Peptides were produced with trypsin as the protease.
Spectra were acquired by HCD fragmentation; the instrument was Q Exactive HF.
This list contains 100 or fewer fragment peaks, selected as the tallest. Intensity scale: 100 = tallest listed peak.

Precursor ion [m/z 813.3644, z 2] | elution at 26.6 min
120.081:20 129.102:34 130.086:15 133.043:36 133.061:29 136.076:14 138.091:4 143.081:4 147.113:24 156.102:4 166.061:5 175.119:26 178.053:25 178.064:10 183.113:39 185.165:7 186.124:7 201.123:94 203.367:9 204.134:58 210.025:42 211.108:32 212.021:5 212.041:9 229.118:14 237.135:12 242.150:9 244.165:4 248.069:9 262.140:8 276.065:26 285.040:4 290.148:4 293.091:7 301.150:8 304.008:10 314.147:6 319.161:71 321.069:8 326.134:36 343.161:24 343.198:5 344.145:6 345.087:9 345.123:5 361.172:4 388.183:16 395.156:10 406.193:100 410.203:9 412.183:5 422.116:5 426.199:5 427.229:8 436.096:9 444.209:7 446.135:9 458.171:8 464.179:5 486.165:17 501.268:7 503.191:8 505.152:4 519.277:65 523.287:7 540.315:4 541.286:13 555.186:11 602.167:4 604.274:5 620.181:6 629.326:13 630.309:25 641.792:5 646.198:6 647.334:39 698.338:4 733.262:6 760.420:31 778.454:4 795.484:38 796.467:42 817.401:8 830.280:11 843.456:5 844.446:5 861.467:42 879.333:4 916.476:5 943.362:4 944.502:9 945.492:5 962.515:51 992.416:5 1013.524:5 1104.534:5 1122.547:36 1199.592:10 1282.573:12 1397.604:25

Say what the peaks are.
147.113: y1+ +K | 204.134: y2+ +G | 319.161: y3+ +N(+0.98) | 406.193: y4+ +S | 519.277: y5+ +L | 647.334: y6+ +Q | 760.420: y7+ +L | 861.467: y8+ +T | 962.515: y9+ +T | 1122.547: y10+ +C(+57.02) | 1282.573: y11+ +C(+57.02) | 641.792: y11++ | 1397.604: y12+ +D | 229.118: b2+ +EV | 344.145: b3+ +D | 129.102: y1-H2O+ | 130.086: y1-NH3+ | 186.124: y2-H2O+ | 301.150: y3-H2O+ | 388.183: y4-H2O+ | 501.268: y5-H2O+ | 629.326: y6-H2O+ | 630.309: y6-NH3+ | 843.456: y8-H2O+ | 844.446: y8-NH3+ | 944.502: y9-H2O+ | 945.492: y9-NH3+ | 1104.534: y10-H2O+ | 211.108: b2-H2O+ | 326.134: b3-H2O+ | 486.165: b4-H2O+ | 646.198: b5-H2O+ | 201.123: a2+ | 242.150: int(LQ) | 248.069: int(DC(+57.02)-CO) | 276.065: int(DC(+57.02)) | 321.069: int(C(+57.02)C(+57.02)) | 343.198: int(TLQ) | 422.116: int(C(+57.02)C(+57.02)T) | 436.096: int(DC(+57.02)C(+57.02)) | 444.209: int(QLSN(+0.98)) | 133.043: imm(C(cam))

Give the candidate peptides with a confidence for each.
- EVDC(+57.02)C(+57.02)TTLQLSN(+0.98)GK (almost certain, 99%)

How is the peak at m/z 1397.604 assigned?
m/z 1397.604 represents y12+, namely the last 12 residues (DCCTTLQLSNGK), charge 1+.

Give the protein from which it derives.
NACHT, LRR and PYD domains-containing protein 11 (NLRP11, P59045), residues 291 to 304.

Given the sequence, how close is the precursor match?
Computed m/z 813.3609, giving +4.3 ppm error.

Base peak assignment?
Peak at m/z 406.193, assigned y4+: the last 4 residues (SNGK), charge 1+.